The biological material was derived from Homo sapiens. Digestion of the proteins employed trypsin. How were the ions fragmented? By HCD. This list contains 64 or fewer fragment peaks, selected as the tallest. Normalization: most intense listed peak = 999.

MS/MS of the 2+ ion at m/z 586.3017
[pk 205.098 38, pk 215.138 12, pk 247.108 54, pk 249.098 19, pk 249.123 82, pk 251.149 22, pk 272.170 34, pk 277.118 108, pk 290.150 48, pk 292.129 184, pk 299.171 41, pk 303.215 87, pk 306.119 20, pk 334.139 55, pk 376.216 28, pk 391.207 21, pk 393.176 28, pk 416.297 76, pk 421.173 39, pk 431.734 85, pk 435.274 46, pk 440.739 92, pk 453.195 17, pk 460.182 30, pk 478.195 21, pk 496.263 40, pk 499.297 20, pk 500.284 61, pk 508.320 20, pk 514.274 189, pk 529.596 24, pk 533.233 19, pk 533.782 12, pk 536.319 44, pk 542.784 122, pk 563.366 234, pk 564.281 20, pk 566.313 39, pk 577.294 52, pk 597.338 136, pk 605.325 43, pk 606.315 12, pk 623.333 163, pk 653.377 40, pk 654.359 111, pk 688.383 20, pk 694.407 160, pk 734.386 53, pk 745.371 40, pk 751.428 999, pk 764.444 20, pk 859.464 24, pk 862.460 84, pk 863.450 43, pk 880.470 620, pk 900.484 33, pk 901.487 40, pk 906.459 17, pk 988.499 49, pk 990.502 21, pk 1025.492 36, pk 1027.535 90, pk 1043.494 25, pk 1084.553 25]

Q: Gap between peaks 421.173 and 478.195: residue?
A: The gap equals 57.022 and corresponds to glycine (G), which has a residue mass of 57.021.

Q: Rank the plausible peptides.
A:
1. SGFEGMFIRK [99%]

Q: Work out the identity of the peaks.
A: GF internal 205.098, FE-CO internal 249.123, FE internal 277.118, b3 292.129, y2 303.215, GFE internal 334.139, y6²⁺ 376.216, a4 393.176, y3 416.297, b4 421.173, y7-H2O²⁺ 431.734, y7²⁺ 440.739, b5-H2O 460.182, b5 478.195, y8²⁺ 514.274, y9-H2O²⁺ 533.782, y9²⁺ 542.784, y4 563.366, p-H2O²⁺ 577.294, y5 694.407, y6 751.428, y7-H2O 862.460, y7-NH3 863.450, y7 880.470, b9 1025.492, y8 1027.535, y9 1084.553